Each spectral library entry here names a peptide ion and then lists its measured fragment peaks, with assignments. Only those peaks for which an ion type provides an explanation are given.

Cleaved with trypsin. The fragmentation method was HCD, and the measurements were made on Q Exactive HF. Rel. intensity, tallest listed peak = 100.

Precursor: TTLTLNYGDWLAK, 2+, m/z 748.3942
129.1022=21.7 y1-18;130.0861=39.0 y1-17;147.1129=30.2 y1;175.1070=44.6 a2;185.0921=56.0 b2-18;
187.1441=45.4 TL-28 internal;200.1397=54.6 y2-18;203.1028=56.4 b2;215.1391=36.6 TL internal;218.1524=7.5 y2;
228.1335=19.9 LN internal;298.1759=68.4 b3-18;302.1142=22.8 DW internal;316.1881=9.2 b3;399.2221=44.2 b4-18;
417.2342=32.0 b4;512.3057=8.2 b5-18;517.3147=34.3 y4;689.3631=62.4 y6;852.4250=59.3 y7;
966.4735=100.0 y8;1079.5558=69.4 y9;1180.5968=85.1 y10;1293.6941=33.5 y11
Confidence: 99%

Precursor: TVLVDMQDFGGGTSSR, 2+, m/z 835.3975
101.0722=6.0 imm Q;173.1280=63.8 a2;185.1650=24.4 VL-28 internal;201.1234=100.0 b2;213.1604=9.8 VL internal;
314.2074=90.3 b3;328.1847=15.1 LVD internal;510.2980=6.3 b5-18;528.3065=7.0 b5;621.2927=28.2 y7;
768.3625=37.1 y8;883.3860=34.9 y9;1011.4507=35.6 y10;1142.4838=34.3 y11;1257.5079=81.2 y12;
1356.5946=12.8 y13;1469.6708=9.6 y14
Confidence: 99%

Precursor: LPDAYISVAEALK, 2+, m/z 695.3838
129.1013=13.7 y1-18;136.0756=100.0 imm Y;147.1128=24.2 y1;183.1492=13.5 a2;201.1239=22.3 IS internal;
213.0874=62.3 PD internal;260.1956=14.1 y2;284.1237=62.7 PDA internal;326.1716=23.0 b3;447.1875=21.0 PDAY internal;
532.2766=40.2 a5;560.2714=44.8 b5;630.3906=11.5 y6;638.8414=56.0 y12(2+);717.4171=75.6 y7;
830.4967=73.6 y8;993.5594=42.3 y9;1064.5997=22.8 y10;1179.6263=51.8 y11;1276.6664=13.2 y12
Confidence: 99%

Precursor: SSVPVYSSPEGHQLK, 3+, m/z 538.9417
102.0557=5.9 imm E;110.0717=5.9 imm H;129.1024=21.2 y1-18;130.0863=10.4 y1-17;136.0760=31.9 imm Y;
147.0762=12.2 a2;147.1124=16.0 y1;157.0608=10.9 b2-18;169.1336=100.0 VP-28 internal;175.0718=21.5 b2;
197.1285=71.3 VP internal;256.1290=49.6 b3-18;360.1923=16.4 PVY internal;404.7186=18.1 y7(2+);447.8976=17.7 y12(3+);
448.2361=21.9 y8(2+);573.2827=39.6 y10(2+);582.3354=16.3 y5;671.3424=40.5 y12(2+);720.3530=6.8 b7;
808.4304=48.3 y7;895.4651=20.3 y8;982.4948=30.7 y9;1145.5602=43.6 y10;1244.6145=6.8 y11
Confidence: 99%

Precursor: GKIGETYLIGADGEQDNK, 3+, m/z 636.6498
101.0715=17.2 imm Q;129.1022=51.1 y1-18;136.0754=28.9 imm Y;147.1128=18.8 y1;186.1236=20.1 b2;
242.1498=15.5 IGA internal;261.1555=26.5 y2;376.1801=15.8 y3;690.3062=50.7 y6;749.3828=39.0 b7;
805.3297=40.7 y7;862.4697=62.8 b8;876.3661=19.0 y8;933.3922=100.0 y9;1046.4816=23.9 y10
Confidence: 99%